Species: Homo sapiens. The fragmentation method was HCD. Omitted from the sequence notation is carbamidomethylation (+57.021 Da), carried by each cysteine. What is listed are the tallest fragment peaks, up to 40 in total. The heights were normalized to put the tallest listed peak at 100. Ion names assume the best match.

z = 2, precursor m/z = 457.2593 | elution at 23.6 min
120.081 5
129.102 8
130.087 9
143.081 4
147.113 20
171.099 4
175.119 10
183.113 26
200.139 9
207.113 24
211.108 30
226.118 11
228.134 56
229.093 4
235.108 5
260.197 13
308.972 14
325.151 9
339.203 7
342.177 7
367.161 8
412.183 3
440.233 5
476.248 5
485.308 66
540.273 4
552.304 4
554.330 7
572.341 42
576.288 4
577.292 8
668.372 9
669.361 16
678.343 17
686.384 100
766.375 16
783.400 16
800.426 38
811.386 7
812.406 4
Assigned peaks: y1 = 147.113, y2 = 260.197, y4 = 485.308, y5 = 572.341, y6 = 686.384, y7 = 800.426, b2 = 228.134, b3 = 342.177, y1-H2O = 129.102, y1-NH3 = 130.087, y5-H2O = 554.330, y6-H2O = 668.372, y6-NH3 = 669.361, y7-NH3 = 783.400, b2-NH3 = 211.108, b3-NH3 = 325.151, b4-NH3 = 412.183, a2 = 200.139, int. PQ = 226.118, int. NN = 229.093, int. PQL = 339.203
Candidate peptides: {"LNNSPQLK": "near certain"}
PTMs: none
Monoisotopic mass: 912.5029 Da
Precursor error: +1.3 ppm
Matched intensity: 73%
Cleavages seen: 6 of 7
Protein: Sorting nexin-15 (SNX15, Q9NRS6)
Taxon: Homo sapiens
Neutral mass: 912.504 Da
Stretches of unproven order: P5-Q6